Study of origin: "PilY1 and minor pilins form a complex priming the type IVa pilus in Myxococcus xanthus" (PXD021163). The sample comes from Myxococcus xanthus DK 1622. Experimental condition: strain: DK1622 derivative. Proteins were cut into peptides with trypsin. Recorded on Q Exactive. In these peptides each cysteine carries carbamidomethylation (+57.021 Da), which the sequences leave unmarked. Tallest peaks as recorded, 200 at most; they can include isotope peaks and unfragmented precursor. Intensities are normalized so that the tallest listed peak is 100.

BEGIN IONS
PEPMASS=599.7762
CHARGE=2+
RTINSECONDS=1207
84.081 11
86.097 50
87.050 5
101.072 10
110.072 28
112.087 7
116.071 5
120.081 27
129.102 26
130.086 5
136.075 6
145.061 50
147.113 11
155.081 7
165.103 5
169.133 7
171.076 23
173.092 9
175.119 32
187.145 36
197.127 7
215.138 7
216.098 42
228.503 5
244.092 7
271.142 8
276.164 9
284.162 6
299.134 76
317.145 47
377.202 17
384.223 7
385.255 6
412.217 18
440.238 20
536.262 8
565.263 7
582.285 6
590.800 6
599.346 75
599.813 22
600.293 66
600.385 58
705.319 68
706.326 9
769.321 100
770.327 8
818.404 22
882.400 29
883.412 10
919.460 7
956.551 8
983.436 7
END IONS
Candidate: SGATIGM(+15.99)GMTEK
Confidence: 95%
Also possible: SGATIGMGM(+15.99)TEK - 5%
Modified residues: oxidation on M7
Elemental formula: C47H83N13O19S2
Calculated mass: 1197.5370 Da
Mass error: +0.7 ppm
Bonds covered: 7 of 11
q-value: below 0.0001
Protein match: Acyl-CoA dehydrogenase (MXAN_7311, Q1CVZ9)
Protein positions: 181-192
Precursor neutral mass: 1197.538 Da
Order taken from the database: S1-G2, G6-M7, G8-M9, T10-E11
Assigned peaks (top candidate):
147.113  y1
377.202  y3
565.263  y5
769.321  y7
882.400  y8
145.061  b2
216.098  b3
317.145  b4
129.102  y1-H2O
130.086  y1-NH3
705.319  y7-CH4SO
818.404  y8-CH4SO
299.134  b4-H2O
412.217  b5-H2O
155.081  int AT-H2O
173.092  int AT
187.145  int TI-CO
197.127  int TI-H2O
215.138  int TI
84.081  immonium K-NH3
86.097  immonium L/I
706.326  y7-CH4SO M+1
770.327  y7 M+1